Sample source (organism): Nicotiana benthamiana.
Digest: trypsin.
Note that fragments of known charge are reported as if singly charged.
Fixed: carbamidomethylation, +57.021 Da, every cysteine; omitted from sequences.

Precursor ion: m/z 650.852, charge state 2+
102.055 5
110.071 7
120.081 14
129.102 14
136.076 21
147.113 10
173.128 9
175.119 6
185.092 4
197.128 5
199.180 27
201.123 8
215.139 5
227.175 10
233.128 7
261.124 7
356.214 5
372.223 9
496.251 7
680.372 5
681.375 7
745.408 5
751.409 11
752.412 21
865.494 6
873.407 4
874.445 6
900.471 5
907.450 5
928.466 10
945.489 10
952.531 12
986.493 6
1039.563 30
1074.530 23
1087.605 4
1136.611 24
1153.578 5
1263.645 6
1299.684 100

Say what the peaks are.
102.06 (E immonium), 129.10 (y1-H2O), 147.11 (y1), 199.18 (a2), 227.18 (b2), 356.21 (b3), 745.41 (y7), 874.45 (y8), 928.47 (y9-NH3), 945.49 (y9), 1039.56 (b10), 1074.53 (y10)

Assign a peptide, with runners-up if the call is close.
LIEAELAELGDK (0.99)